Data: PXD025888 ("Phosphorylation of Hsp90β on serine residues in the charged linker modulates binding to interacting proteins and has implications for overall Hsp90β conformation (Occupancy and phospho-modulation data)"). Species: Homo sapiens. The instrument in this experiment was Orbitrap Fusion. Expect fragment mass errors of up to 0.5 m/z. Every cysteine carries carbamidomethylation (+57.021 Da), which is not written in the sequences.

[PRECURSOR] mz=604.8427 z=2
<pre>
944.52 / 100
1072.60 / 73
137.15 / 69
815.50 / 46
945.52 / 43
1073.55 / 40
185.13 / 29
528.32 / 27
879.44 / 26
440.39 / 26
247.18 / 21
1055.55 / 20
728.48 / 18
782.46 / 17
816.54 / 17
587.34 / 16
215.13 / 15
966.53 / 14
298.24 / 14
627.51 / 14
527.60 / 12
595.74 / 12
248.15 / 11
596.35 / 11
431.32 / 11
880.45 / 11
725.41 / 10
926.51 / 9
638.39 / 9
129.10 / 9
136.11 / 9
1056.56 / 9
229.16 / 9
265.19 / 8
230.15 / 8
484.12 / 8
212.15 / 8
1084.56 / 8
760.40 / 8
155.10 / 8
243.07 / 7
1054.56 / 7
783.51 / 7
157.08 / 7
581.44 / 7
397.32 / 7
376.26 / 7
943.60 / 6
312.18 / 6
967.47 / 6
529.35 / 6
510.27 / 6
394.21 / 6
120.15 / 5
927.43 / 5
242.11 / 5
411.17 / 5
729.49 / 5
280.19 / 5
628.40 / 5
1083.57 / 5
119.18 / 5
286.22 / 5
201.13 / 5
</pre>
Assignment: K(+8)QESTVMVLR(+10), probability 99%
Mods: a heavy SILAC label on K1 and a heavy SILAC label on R10
Theoretical neutral mass: 1207.6714 Da
Mass error: -0.4 ppm
Share of listed intensity explained: 57%
Organism: Homo sapiens
Neutral mass: 1207.671 Da
Ions assigned:
185.13,y1
247.18,b2-H2O
265.19,b2
280.19,y2-H2O
298.24,y2
376.26,b3-H2O
394.21,b3
397.32,y3
510.27,y4-H2O
528.32,y4
529.35,y4 13C
595.74,prec-H2O²⁺
627.51,y5
628.40,y5 13C
728.48,y6
729.49,y6 13C
815.50,y7
816.54,y7 13C
926.51,y8-H2O
944.52,y8
945.52,y8 13C
1054.56,y9-H2O
1055.55,y9-NH3
1056.56,y9-NH3 13C
1072.60,y9
1073.55,y9 13C